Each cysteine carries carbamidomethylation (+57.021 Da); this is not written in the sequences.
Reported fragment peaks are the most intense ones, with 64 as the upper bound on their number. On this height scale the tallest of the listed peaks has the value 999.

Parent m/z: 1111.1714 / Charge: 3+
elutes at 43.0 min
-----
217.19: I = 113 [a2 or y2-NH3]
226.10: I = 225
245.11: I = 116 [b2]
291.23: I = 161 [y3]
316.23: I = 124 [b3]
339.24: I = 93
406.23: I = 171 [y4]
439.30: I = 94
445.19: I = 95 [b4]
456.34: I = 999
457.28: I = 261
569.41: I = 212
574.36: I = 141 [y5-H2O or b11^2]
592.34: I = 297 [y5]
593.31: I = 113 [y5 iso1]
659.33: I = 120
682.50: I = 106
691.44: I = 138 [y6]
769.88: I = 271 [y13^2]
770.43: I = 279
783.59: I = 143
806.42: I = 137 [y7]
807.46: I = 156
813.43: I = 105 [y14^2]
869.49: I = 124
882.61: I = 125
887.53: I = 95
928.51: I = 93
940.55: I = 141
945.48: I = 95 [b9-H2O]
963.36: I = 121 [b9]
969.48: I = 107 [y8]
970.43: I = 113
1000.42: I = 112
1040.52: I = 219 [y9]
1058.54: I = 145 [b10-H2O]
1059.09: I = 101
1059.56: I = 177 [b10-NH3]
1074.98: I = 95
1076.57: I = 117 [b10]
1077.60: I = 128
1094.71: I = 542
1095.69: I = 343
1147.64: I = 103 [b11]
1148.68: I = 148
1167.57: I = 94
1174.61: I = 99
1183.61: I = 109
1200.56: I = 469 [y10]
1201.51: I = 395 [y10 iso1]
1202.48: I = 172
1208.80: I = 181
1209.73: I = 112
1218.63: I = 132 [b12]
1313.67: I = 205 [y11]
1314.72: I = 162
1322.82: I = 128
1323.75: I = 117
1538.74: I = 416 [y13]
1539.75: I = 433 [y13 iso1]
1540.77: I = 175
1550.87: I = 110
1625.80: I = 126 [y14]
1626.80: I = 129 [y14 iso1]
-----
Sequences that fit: {"MLAENTSSEIAALNCTSPQICAYDVWDGSK": "99%"}
Modified residues: only the fixed ones
Molecular formula: C140H219N37O51S3
Monoisotopic mass: 3330.4843 Da
Error: +2.4 ppm
Explained intensity: 46%
Bonds covered: 18 of 29
From protein: Peptidase (Nmar_0973, A9A3D7)
Position in protein: 205-234
Species: Nitrosopumilus maritimus
Observed mass: 3330.492 Da
Residues the ladder does not order: M1-L2, N5-E9, L13-T16, P18-Q19, G28-K30

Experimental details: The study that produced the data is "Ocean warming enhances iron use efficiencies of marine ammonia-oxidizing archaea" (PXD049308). Sample species: Nitrosopumilus maritimus SCM1. Sample details: strain: SCM1; material: whole cells; medium: trace metal clean medium with 1 mM ammonia. Proteins were digested with trypsin. Mass spectrometer: Orbitrap Fusion. Low-resolution MS/MS; allow 0.5 m/z on fragment masses.